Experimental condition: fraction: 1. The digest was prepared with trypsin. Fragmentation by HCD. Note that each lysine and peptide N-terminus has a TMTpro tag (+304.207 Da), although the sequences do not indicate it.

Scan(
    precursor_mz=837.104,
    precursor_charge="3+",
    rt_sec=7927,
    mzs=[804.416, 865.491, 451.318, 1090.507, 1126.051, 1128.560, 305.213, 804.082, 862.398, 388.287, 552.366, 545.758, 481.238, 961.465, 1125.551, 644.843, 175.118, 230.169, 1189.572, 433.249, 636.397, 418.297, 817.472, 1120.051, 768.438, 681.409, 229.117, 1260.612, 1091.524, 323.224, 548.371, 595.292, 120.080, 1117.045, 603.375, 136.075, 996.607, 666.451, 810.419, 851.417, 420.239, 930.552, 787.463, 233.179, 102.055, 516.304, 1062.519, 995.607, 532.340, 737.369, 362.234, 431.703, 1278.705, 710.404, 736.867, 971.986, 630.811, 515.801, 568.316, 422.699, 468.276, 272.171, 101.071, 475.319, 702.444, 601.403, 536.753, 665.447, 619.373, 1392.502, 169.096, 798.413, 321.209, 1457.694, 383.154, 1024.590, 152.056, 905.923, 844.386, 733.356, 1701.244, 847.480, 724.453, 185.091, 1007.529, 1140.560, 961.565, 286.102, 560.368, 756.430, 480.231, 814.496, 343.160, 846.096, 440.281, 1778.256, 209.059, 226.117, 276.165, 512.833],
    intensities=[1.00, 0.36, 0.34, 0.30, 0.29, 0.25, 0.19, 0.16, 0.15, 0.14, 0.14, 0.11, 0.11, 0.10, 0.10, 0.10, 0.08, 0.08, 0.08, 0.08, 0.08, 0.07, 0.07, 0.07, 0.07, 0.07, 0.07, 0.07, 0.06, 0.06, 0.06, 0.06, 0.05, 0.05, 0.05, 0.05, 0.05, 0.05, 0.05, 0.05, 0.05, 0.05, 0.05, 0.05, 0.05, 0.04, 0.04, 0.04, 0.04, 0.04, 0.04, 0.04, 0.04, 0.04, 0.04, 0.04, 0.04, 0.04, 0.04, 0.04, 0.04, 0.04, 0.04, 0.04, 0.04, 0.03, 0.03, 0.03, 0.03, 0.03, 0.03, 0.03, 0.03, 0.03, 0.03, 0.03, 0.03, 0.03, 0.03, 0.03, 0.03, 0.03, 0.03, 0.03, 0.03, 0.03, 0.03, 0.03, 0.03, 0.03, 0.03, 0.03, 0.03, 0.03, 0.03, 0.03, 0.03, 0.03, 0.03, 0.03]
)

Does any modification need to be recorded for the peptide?
Yes (phosphorylation on Y4).

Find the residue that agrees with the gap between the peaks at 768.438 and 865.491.
The difference is 97.053, which corresponds to proline (P), residue mass 97.053.

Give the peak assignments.
mz,ion
451.318,y1+
552.366,y2+
681.409,y3+
768.438,y4+
865.491,y5+
433.249,y5++
710.404,y11++
418.297,b1+
532.340,b2+
619.373,b3+
862.398,b4+
961.465,b5+
1090.507,b6+
1189.572,b7+
1260.612,b8+
847.480,y5-H2O+
844.386,b4-H2O+
1457.694,b10-NH3+
1062.519,a6+
343.160,internal AVDG
102.055,Imm-E
136.075,Imm-Y
305.213,tag ion

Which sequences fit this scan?
INSY[+79.9663]VEVAVDGLPSETK - very strong

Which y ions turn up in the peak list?
y1, y2, y3, y4, y5 and y11.

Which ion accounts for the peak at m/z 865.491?
Peak at m/z 865.491, assigned y5+: the last 5 residues (PSETK), charge 1+.